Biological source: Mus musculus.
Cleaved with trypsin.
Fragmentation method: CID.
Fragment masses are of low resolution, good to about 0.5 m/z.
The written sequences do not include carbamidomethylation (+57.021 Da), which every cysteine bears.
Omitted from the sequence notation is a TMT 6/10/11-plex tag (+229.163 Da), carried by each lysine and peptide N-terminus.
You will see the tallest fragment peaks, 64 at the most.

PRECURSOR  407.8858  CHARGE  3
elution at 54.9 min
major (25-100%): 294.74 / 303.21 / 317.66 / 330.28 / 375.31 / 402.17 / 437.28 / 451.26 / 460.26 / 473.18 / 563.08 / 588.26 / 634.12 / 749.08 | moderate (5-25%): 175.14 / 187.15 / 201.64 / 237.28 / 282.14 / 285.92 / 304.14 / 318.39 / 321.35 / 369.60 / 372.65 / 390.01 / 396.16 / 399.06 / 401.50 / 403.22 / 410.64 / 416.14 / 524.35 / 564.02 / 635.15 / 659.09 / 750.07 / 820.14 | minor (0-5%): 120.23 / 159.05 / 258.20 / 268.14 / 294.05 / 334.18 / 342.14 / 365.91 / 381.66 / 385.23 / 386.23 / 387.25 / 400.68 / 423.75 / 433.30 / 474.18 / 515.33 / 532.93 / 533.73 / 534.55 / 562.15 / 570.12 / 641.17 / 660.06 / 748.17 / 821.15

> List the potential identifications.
{"DAFADAVQR": 0.99}

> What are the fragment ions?
y2+ at 303.21; b7++ at 460.26; y3+ at 402.17; b7-H2O++ at 451.26; b5++ at 375.31; b4++ at 317.66; b3+ at 563.08; y5++ at 294.74; y5+ at 588.26; b5+ at 749.08; y4+ at 473.18; b4+ at 634.12; y6++ at 330.28; y4++ at 237.28; b6+ at 820.14; y1+ at 175.14; b3+ isotope at 564.02; b2+ at 416.14; y3+ isotope at 403.22; b5+ isotope at 750.07; b8++ at 524.35; y3++ at 201.64; b4+ isotope at 635.15; b6++ at 410.64; y4+ isotope at 474.18; y3-NH3+ at 385.23; b6+ isotope at 821.15

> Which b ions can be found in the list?
b2, b3, b4, b5, b6, b7 and b8.

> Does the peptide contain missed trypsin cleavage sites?
No missed sites.

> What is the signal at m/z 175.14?
m/z 175.14 represents y1+, namely the last residue (R), charge 1+.

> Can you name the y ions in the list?
y1, y2, y3, y4, y5 and y6.